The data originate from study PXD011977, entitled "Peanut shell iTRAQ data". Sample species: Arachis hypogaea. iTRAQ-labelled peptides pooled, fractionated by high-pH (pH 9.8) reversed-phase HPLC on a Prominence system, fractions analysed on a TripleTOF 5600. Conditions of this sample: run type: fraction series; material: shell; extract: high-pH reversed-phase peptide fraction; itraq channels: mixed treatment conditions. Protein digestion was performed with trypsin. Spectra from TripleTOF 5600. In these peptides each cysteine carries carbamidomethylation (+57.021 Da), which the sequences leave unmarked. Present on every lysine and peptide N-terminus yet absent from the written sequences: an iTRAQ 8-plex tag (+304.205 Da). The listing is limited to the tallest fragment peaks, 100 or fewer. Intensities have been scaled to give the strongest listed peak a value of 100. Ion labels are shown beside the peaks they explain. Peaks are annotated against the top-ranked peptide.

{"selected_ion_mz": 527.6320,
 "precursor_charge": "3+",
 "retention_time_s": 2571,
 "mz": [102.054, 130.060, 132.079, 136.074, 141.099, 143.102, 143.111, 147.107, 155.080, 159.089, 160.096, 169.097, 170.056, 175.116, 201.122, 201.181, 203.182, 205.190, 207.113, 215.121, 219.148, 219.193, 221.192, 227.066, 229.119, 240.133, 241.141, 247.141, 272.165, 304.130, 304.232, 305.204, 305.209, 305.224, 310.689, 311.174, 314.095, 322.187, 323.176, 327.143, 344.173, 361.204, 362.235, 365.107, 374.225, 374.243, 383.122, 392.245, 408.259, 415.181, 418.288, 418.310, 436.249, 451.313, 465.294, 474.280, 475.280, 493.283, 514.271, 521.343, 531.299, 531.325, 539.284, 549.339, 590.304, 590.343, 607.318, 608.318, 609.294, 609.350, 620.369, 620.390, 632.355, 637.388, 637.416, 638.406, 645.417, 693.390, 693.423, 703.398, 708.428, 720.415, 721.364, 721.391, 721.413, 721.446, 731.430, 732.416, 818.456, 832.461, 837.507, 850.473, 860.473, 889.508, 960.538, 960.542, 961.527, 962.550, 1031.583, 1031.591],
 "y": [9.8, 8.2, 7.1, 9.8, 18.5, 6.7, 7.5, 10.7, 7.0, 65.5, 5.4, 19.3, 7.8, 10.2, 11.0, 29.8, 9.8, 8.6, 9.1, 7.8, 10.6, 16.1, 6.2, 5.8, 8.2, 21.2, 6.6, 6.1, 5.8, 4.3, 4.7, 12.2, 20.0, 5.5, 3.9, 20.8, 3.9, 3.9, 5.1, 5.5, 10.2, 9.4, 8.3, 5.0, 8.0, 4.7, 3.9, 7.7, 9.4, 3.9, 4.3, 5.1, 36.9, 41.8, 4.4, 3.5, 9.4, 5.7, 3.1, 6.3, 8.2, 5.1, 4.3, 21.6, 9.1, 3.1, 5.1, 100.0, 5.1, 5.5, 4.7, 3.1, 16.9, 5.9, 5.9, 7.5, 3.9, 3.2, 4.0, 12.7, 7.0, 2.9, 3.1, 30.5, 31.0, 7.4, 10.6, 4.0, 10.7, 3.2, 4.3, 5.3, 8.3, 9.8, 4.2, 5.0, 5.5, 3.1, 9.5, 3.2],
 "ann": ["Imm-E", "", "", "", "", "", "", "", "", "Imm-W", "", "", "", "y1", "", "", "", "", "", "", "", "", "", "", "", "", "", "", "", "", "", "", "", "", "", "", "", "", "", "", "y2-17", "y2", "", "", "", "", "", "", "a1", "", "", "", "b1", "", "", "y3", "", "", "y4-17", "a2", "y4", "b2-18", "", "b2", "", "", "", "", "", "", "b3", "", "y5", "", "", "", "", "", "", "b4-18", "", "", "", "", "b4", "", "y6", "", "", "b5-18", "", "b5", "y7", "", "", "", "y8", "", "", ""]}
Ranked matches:
1. MLATEVTGLWR | confident
Mods: only the fixed ones
Molecular formula: C64[13C]7H117N18[15N]O19S
Bond coverage: 10 of 10
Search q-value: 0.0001
Observed mass: 1579.874 Da
Residues the ladder does not order: none